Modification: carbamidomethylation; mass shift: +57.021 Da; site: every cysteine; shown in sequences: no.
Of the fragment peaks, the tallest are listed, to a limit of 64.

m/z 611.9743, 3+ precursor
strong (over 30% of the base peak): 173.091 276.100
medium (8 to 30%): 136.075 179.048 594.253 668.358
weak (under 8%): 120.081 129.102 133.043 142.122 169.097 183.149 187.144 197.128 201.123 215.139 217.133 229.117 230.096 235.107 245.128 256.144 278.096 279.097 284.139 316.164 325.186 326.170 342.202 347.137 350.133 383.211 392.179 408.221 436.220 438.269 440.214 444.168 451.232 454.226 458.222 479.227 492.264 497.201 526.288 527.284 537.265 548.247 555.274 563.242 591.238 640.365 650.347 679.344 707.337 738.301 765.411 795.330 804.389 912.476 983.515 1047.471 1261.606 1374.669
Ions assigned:
179.048  y1 +C
276.100  y2 +P
347.137  y3 +A
215.139  b2 +IT
458.222  b5 +EGG
555.274  b6 +P
668.358  b7 +L
765.411  b8 +P
912.476  b9 +F
983.515  b10 +A
1261.606  b12 +YD
197.128  b2-H2O
326.170  b3-H2O
440.214  b5-H2O
537.265  b6-H2O
650.347  b7-H2O
187.144  a2
640.365  a7
169.097  int(AP)
201.123  int(DI-CO)
217.133  int(PF-CO)
229.117  int(DI)
235.107  int(AY)
245.128  int(PF)
279.097  int(YD)
316.164  int(PFA)
325.186  int(GGPL)
342.202  int(DIL)
350.133  int(AYD)
392.179  int(YDI)
479.227  int(PFAY)
497.201  int(FAYD)
594.253  int(PFAYD)
707.337  int(PFAYDI)
120.081  imm(F)
133.043  imm(C(cam))
136.075  imm(Y)
Candidate peptides:
#1 ITEGGPLPFAYDILAPC (prob. 99%)
Modified residues: only the fixed ones; Formula: C85H128N18O25S; Monoisotopic mass: 1832.9019 Da; Precursor error: -0.4 ppm; Backbone bonds with an ion: 11 of 16; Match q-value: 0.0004; Termini: one end was not made by the enzyme; Residues the ladder does not order: I1-T2, E3-G5, Y11-D12

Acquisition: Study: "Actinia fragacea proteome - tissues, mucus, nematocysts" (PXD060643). Derived from Actinia fragacea. Conditions of this sample: material: nematocysts; extract: SDT buffer protein extract, trypsin digest. The peptides result from digestion with trypsin. Acquisition instrument: Q Exactive HF.